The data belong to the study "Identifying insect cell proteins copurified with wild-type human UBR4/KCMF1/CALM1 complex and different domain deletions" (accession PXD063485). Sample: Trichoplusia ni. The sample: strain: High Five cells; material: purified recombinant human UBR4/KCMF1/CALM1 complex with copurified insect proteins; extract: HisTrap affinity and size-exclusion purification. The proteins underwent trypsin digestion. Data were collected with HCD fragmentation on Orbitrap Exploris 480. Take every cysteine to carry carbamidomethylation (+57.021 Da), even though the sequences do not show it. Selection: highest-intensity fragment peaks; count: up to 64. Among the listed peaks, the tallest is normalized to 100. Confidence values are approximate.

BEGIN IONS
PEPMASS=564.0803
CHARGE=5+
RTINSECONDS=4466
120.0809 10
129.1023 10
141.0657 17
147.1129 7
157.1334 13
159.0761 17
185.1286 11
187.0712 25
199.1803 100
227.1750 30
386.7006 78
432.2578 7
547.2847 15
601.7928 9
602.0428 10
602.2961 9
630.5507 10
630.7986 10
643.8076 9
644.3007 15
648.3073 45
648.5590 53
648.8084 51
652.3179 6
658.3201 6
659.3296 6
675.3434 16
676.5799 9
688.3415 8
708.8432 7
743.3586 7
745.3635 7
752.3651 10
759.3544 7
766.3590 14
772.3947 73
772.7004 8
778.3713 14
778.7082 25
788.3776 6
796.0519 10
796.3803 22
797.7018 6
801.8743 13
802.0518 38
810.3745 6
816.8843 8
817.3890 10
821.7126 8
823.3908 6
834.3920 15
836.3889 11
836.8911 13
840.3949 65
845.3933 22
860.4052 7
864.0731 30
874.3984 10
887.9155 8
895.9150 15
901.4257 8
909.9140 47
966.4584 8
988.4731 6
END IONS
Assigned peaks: 147.1129 y1, 432.2578 y3, 547.2847 y4, 675.3434 y5, 772.3947 y6, 386.7006 y6++, 901.4257 y7, 988.4731 y8, 823.3908 y14++, 887.9155 y15++, 778.3713 y20+++, 802.0518 y21+++, 840.3949 y22+++, 864.0731 y23+++, 227.1750 b2, 129.1023 y1-H2O, 658.3201 y5-NH3, 199.1803 a2, 141.0657 internal AS-H2O, 157.1334 internal LA-CO, 159.0761 internal AS, 185.1286 internal LA, 187.0712 internal AD, 778.7082 y20+++ isotope
Matches:
1. LLADATARMVEAARQCASEPQDREK: 0.99
Modified residues: only the fixed ones
Precursor error: -1.9 ppm
Intensity explained: 53%
Bond coverage: 13 of 24
Protein match: Talin-1 isoform X1 (LOC113499982, A0A7E5W6Y1)